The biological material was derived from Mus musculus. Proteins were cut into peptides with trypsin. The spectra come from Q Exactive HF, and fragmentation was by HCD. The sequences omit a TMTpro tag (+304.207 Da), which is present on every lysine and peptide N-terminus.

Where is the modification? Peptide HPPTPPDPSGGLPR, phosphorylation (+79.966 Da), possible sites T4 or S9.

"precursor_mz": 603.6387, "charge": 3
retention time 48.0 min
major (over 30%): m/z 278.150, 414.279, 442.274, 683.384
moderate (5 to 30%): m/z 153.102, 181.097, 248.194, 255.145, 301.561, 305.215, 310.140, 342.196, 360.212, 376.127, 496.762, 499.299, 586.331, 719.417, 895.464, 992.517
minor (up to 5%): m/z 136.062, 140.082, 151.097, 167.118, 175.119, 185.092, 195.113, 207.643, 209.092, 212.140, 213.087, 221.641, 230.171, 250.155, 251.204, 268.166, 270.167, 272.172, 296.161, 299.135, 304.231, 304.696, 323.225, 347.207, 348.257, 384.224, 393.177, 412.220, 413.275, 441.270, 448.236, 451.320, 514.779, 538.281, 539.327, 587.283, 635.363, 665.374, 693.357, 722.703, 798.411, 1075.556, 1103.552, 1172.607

The site turns out to be T4: HPPT[Phospho]PPDPSGGLPR. y10^2 at 496.762, y7 at 683.384 and y10 at 992.517 can be matched with the modification on T4, but not with it on S9.

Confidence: 0.99
Ions assigned: 175.119 is y1, 272.172 is y2, 499.299 is y5, 250.155 is y5^2, 586.331 is y6, 683.384 is y7, 342.196 is y7^2, 798.411 is y8, 895.464 is y9, 448.236 is y9^2, 992.517 is y10, 496.762 is y10^2, 442.274 is b1, 221.641 is b1^2, 539.327 is b2, 270.167 is b2^2, 255.145 is y2-17, 665.374 is y7-18, 1075.556 is y11-98, 538.281 is y11-98^2, 1172.607 is y12-98, 719.417 is b4-98, 360.212 is b4-98^2, 514.779 is b7-98^2, 414.279 is a1, 167.118 is PP-28 internal, 185.092 is PS internal, 195.113 is PP internal, 213.087 is PD internal, 268.166 is GLP internal, 299.135 is PSGG internal, 310.140 is PPD internal, 376.127 is PPT[Phospho] internal, 412.220 is PSGGL internal, 305.215 is cleaved tag